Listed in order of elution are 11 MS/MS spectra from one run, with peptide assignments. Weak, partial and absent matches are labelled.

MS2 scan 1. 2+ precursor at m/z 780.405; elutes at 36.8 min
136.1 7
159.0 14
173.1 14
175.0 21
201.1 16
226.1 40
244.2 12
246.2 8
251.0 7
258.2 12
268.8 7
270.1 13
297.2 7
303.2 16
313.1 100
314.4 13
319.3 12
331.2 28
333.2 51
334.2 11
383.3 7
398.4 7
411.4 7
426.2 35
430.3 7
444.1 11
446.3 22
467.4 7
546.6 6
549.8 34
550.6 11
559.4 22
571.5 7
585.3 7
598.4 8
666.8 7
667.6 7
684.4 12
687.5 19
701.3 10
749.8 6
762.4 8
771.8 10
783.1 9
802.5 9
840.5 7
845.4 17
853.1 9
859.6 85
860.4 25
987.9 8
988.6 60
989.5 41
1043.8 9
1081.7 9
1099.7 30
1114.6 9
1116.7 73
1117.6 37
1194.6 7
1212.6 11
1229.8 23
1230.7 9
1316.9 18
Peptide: (carb)-SLSLQEGDQLLSAR [85%]; other [15%]
Molecular formula: C64H110N20O25; Calculated monoisotopic mass: 1558.7951 Da
What each peak is: 246.2 = y2, 333.2 = y3, 446.3 = y4, 559.4 = y5, 687.5 = y6, 802.5 = y7, 859.6 = y8, 430.3 = y8(2+), 988.6 = y9, 1116.7 = y10, 1229.8 = y11, 1316.9 = y12, 244.2 = b2, 331.2 = b3, 701.3 = b6, 1114.6 = b10, 549.8 = y10-H2O(2+), 1212.6 = y11-NH3, 226.1 = b2-H2O, 313.1 = b3-H2O, 426.2 = b4-H2O, 684.4 = b6-NH3, 303.2 = a3, 860.4 = y8 isotope, 989.5 = y9 isotope, 1117.6 = y10 isotope, 1230.7 = y11 isotope

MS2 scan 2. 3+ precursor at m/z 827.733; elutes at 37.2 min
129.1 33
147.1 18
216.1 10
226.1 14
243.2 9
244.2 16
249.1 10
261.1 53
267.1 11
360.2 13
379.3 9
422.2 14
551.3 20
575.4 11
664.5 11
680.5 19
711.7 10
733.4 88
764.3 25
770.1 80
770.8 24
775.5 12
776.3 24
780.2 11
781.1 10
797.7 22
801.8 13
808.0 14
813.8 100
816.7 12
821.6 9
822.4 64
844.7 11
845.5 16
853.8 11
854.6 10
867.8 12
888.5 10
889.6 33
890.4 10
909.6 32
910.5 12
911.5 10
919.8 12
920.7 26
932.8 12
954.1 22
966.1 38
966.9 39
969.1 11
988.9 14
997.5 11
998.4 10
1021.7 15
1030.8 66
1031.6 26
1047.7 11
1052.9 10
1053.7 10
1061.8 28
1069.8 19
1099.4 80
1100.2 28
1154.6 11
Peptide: (carb)-IQHELEEAEERADIAESQVNK [25%]; (carb)-LQHELEEAEERADIAESQVNK [25%]; other [50%]
What each peak is (best match): 147.1 = y1, 261.1 = y2, 360.2 = y3, 575.4 = y5, 775.5 = y7, 888.5 = y8, 680.5 = y12(2+), 909.6 = y16(2+), 966.1 = y17(2+), 1030.8 = y18(2+), 1099.4 = y19(2+), 733.4 = y19(3+), 422.2 = b3, 551.3 = b4, 664.5 = b5, 797.7 = b13(2+), 853.8 = b14(2+), 889.6 = b15(2+), 954.1 = b16(2+), 997.5 = b17(2+), 1061.8 = b18(2+), 243.2 = y2-H2O, 244.2 = y2-NH3, 129.1 = a1 or y1-H2O

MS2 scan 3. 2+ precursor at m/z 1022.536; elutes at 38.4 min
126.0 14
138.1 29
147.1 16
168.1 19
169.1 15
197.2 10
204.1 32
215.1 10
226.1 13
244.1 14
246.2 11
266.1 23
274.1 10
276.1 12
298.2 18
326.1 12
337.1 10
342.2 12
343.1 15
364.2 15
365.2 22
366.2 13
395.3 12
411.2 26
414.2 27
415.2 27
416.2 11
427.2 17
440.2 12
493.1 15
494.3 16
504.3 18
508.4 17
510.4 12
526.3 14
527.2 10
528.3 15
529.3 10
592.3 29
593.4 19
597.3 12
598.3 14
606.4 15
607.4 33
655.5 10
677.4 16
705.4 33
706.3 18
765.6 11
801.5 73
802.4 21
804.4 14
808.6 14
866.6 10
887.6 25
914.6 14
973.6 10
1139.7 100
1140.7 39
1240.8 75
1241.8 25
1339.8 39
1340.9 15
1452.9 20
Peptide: VPS(ph)VEIVTPQLPTVEVEK [98%]
Molecular formula: C89H151N20O32P; Calculated monoisotopic mass: 2043.0541 Da
What each peak is: 147.1 = y1, 276.1 = y2, 504.3 = y4, 801.5 = y7, 914.6 = y8, 1139.7 = y10, 1240.8 = y11, 1339.8 = y12, 1452.9 = y13, 197.2 = b2, 364.2 = b3, 592.3 = b5, 705.4 = b6, 804.4 = b7, 266.1 = b3-H3PO4, 494.3 = b5-H3PO4, 607.4 = b6-H3PO4, 887.6 = b8-H2O, 677.4 = a6, 706.3 = b6 isotope, 802.4 = y7 isotope, 1140.7 = y10 isotope, 1241.8 = y11 isotope, 1340.9 = y12 isotope

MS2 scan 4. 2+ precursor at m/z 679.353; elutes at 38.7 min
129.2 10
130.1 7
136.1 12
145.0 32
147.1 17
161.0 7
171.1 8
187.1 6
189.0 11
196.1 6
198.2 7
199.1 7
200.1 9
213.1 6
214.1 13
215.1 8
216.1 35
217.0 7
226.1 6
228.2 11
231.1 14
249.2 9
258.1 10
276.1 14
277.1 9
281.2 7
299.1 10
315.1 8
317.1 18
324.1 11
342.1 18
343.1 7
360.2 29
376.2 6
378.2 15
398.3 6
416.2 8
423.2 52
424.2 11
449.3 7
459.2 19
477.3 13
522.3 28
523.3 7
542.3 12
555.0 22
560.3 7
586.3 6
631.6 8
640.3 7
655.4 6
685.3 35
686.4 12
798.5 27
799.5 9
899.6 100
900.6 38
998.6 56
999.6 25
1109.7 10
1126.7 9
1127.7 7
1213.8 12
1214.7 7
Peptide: (carb)-TSQVTLYVFEK [85%]; other [15%]
Molecular formula: C62H96N14O20; Calculated monoisotopic mass: 1356.6925 Da
What each peak is: 147.1 = y1, 276.1 = y2, 423.2 = y3, 522.3 = y4, 685.3 = y5, 798.5 = y6, 899.6 = y7, 998.6 = y8, 1126.7 = y9, 1213.8 = y10, 145.0 = b1, 360.2 = b3, 459.2 = b4, 560.3 = b5, 129.2 = y1-H2O, 258.1 = y2-H2O, 1109.7 = y9-NH3, 555.0 = y9-H2O(2+), 214.1 = b2-H2O, 342.1 = b3-H2O, 542.3 = b5-H2O, 655.4 = b6-H2O, 136.1 = immonium Y, 424.2 = y3 isotope, 523.3 = y4 isotope, 686.4 = y5 isotope, 799.5 = y6 isotope, 900.6 = y7 isotope, 999.6 = y8 isotope, 1127.7 = y9 isotope, 1214.7 = y10 isotope

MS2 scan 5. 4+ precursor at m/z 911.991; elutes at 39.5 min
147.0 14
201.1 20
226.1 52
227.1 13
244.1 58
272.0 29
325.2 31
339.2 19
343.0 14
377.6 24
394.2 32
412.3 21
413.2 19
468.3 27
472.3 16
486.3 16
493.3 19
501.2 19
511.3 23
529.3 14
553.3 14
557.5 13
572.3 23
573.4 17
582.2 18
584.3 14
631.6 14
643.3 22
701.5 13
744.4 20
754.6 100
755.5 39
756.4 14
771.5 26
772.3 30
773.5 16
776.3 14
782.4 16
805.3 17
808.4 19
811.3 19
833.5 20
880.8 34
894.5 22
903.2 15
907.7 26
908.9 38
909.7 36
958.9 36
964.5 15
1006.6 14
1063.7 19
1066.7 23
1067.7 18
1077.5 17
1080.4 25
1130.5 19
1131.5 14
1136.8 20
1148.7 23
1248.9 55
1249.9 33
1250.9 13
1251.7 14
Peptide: AEAEAATGAGFTAPQIELVGPRLPSAEVGVPQVSVPK as its M+1 isotope [45%]; AEAEAATGAGFTAPQLELVGPRLPSAEVGVPQVSVPK as its M+1 isotope [45%]
What each peak is (best match): 147.0 = y1, 244.1 = y2, 529.3 = y5, 754.6 = y7, 880.8 = y17(2+), 908.9 = y18(2+), 958.9 = y19(2+), 1248.9 = y24(2+), 201.1 = b2, 272.0 = b3, 472.3 = b5, 701.5 = b8, 772.3 = b9, 1077.5 = b12, 226.1 = y2-H2O, 325.2 = y3-H2O, 412.3 = y4-H2O, 511.3 = y5-H2O, 811.3 = b10-H2O, 1130.5 = b13-H2O, 1148.7 = b13 or y35(3+), 755.5 = y7 isotope, 773.5 = b9 isotope, 1131.5 = b13-H2O isotope

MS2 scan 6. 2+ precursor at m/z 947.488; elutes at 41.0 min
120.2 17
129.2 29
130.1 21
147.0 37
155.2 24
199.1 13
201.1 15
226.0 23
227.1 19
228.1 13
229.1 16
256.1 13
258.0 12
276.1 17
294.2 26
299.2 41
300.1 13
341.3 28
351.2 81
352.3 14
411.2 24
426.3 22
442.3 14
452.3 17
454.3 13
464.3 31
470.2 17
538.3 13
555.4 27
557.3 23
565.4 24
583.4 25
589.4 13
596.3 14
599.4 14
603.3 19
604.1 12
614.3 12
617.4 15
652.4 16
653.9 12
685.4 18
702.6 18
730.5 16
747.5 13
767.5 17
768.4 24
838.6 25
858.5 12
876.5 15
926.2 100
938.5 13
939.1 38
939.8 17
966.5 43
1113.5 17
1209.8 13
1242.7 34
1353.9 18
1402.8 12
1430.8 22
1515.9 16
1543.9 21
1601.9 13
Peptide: (carb)-VRPAELEQFESTIGFK [60%]; other [40%]
What each peak is: 147.0 = y1, 294.2 = y2, 351.2 = y3, 464.3 = y4, 565.4 = y5, 652.4 = y6, 876.5 = y15(2+), 299.2 = b2, 596.3 = b5, 838.6 = b7, 966.5 = b8, 1113.5 = b9, 1242.7 = b10, 1430.8 = b12, 1543.9 = b13, 129.2 = y1-H2O, 276.1 = y2-H2O, 1402.8 = a12, 938.5 = parent-H2O(2+), 120.2 = immonium F, 352.3 = y3 isotope

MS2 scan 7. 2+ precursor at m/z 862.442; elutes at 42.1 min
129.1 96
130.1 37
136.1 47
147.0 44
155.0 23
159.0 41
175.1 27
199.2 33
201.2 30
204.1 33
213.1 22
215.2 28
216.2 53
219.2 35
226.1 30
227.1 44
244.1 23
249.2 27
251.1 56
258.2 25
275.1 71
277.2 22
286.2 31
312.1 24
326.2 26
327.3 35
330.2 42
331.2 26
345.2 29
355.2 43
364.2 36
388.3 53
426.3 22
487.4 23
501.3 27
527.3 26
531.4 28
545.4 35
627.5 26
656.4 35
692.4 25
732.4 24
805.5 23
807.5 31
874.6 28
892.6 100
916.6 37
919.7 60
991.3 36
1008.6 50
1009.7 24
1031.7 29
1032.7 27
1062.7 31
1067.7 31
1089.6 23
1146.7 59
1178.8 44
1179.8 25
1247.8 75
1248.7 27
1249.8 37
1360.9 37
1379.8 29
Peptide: SKEEAFDAICQLIAGK as its M+1 isotope [99%]
Molecular formula: C75H123N19O25S; Calculated monoisotopic mass: 1721.8658 Da
What each peak is: 147.0 = y1, 204.1 = y2, 275.1 = y3, 388.3 = y4, 501.3 = y5, 732.4 = y7, 916.6 = y9, 1031.7 = y10, 1178.8 = y11, 1249.8 = y12, 216.2 = b2, 345.2 = b3, 545.4 = b5, 692.4 = b6, 807.5 = b7, 129.1 = y1-H2O, 258.2 = y3-NH3, 199.2 = b2-NH3, 327.3 = b3-H2O, 527.3 = b5-H2O, 1179.8 = y11 isotope

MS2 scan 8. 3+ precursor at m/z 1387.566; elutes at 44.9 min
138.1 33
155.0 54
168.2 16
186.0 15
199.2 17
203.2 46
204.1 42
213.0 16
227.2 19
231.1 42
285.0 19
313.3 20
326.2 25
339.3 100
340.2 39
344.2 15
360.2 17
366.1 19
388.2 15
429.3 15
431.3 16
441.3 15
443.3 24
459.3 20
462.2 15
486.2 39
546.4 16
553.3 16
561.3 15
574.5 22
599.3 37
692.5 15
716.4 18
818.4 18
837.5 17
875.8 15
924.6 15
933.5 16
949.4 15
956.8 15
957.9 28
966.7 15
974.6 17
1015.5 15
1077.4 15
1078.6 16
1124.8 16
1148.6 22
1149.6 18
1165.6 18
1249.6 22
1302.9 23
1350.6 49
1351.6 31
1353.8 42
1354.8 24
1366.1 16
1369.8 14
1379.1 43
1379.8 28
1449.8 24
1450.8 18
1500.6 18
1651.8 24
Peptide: VMETLDEDGDGECDFQEFMAFVAMVTTACHEFFEHE as its M+1 isotope [90%]
Molecular formula: C180H255N41O63S5; Calculated monoisotopic mass: 4158.6614 Da
What each peak is: 561.3 = y4, 837.5 = y6, 974.6 = y7, 1077.4 = y8, 1148.6 = y9, 1249.6 = y10, 1350.6 = y11, 1449.8 = y12, 1651.8 = y14, 949.4 = y16(2+), 231.1 = b2, 360.2 = b3, 574.5 = b5, 818.4 = b7, 933.5 = b8, 443.3 = b4-H2O, 203.2 = a2, 546.4 = a5, 1149.6 = y9 isotope, 1351.6 = y11 isotope, 1450.8 = y12 isotope

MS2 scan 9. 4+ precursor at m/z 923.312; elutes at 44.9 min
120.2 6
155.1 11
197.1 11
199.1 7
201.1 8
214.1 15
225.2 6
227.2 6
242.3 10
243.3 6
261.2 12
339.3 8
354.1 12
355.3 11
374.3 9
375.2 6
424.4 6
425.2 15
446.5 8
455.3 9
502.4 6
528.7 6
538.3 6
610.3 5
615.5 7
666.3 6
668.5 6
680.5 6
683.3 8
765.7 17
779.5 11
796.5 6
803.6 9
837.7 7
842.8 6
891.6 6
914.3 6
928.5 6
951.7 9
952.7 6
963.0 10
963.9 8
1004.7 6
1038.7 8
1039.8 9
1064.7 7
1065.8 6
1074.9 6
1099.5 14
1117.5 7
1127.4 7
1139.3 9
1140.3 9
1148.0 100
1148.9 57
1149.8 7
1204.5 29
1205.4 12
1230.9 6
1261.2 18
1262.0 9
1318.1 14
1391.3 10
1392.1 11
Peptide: QIEALQLLFLILPPANRN(deam)LLKLLLDLLYQTAK [30%]; QIEALQLLFLILPPAN(deam)RNLLKLLLDLLYQTAK [30%]; QIEALQLLFLILPPANRNLLKLLLDLLYQTAK as its M+1 isotope [25%]
What each peak is (best match): 610.3 = y5, 951.7 = y8, 1064.7 = y9, 1099.5 = y19(2+), 1148.0 = y20(2+), 1204.5 = y21(2+), 803.6 = y21(3+), 1261.2 = y22(2+), 1318.1 = y23(2+), 1391.3 = y24(2+), 242.3 = b2, 683.3 = b6, 796.5 = b7, 455.3 = b8(2+), 201.1 = y2-NH3, 1139.3 = y20-H2O(2+), 225.2 = b2-NH3, 354.1 = b3-NH3, 425.2 = b4-NH3, 538.3 = b5-NH3, 666.3 = b6-NH3, 779.5 = b7-NH3, 891.6 = b8-H2O, 1038.7 = b9-H2O, 214.1 = a2, 120.2 = immonium F, 952.7 = y8 isotope, 1065.8 = y9 isotope

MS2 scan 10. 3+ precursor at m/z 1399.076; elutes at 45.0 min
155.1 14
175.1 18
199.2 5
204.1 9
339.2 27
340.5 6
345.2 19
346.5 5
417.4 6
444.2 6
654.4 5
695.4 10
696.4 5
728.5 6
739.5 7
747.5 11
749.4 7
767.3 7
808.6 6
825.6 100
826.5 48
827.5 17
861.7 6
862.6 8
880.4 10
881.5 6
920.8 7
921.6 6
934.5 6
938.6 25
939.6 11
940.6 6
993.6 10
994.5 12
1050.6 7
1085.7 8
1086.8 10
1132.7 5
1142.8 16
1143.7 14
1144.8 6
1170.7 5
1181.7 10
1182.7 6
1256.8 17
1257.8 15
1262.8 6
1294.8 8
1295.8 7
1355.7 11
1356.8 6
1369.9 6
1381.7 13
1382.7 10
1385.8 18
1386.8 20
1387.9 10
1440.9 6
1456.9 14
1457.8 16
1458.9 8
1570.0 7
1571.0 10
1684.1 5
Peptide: LISM(ox)AYGQIGMIQALGGFFSYFVILAENGFLPGNLVGIR as its M+2 isotope [65%]; LISM(ox)AYGQIGMIQALGGFFSYFVILAEN(deam)GFLPGNLVGIR as its M+1 isotope [25%]
What each peak is (best match): 175.1 = y1, 345.2 = y3, 728.5 = y7, 825.6 = y8, 938.6 = y9, 1085.7 = y10, 1142.8 = y11, 1256.8 = y12, 1385.8 = y13, 1456.9 = y14, 1570.0 = y15, 695.4 = b6, 880.4 = b8, 993.6 = b9, 1050.6 = b10, 1181.7 = b11, 1294.8 = b12, 747.5 = b14(2+), 934.5 = b18(2+), 654.4 = y6-NH3, 862.6 = b8-H2O, 199.2 = a2, 696.4 = b6 isotope, 826.5 = y8 isotope, 881.5 = b8 isotope, 939.6 = y9 isotope, 1143.7 = y11 isotope, 1182.7 = b11 isotope, 1257.8 = y12 isotope, 1295.8 = b12 isotope, 1457.8 = y14 isotope

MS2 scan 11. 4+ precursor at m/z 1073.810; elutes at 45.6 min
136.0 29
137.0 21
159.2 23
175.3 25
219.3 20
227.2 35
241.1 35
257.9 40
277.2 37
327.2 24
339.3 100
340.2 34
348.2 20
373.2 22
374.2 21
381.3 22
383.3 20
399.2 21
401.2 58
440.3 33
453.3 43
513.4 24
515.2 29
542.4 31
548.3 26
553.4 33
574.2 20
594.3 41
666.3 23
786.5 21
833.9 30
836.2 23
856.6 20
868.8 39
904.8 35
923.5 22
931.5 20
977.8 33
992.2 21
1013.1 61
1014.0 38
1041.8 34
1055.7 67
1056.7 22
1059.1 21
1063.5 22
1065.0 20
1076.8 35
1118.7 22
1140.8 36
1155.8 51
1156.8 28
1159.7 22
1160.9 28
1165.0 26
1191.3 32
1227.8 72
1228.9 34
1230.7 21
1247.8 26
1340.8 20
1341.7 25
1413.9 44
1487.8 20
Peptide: LYYLLQEGSYGYSFILAWVAFAFTFISGLM(ox)YMILRK as its M+1 isotope [50%]; LYYLLQEGSYGYSFILAWVAFAFTFISGLMYM(ox)ILRK as its M+1 isotope [40%]
What each peak is (best match): 542.4 = y8(2+), 1140.8 = y9, 1227.8 = y10, 1340.8 = y11, 1487.8 = y12, 868.8 = y14(2+), 977.8 = y16(2+), 1013.1 = y17(2+), 1155.8 = y19(2+), 1191.3 = y20(2+), 1247.8 = y21(2+), 277.2 = b2, 440.3 = b3, 553.4 = b4, 923.5 = b7, 1230.7 = b10, 1160.9 = b20-H2O(2+) or y30-H2O(3+), 136.0 = immonium Y, 159.2 = immonium W, 1228.9 = y10 isotope

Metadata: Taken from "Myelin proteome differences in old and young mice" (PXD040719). Species: Mus musculus. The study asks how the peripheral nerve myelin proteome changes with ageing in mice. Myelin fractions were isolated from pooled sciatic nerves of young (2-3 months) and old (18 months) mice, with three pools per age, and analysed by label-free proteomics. The protease used was trypsin. Which instrument and fragmentation? Orbitrap Fusion Lumos and HCD. Fragment tolerance: 0.5 m/z.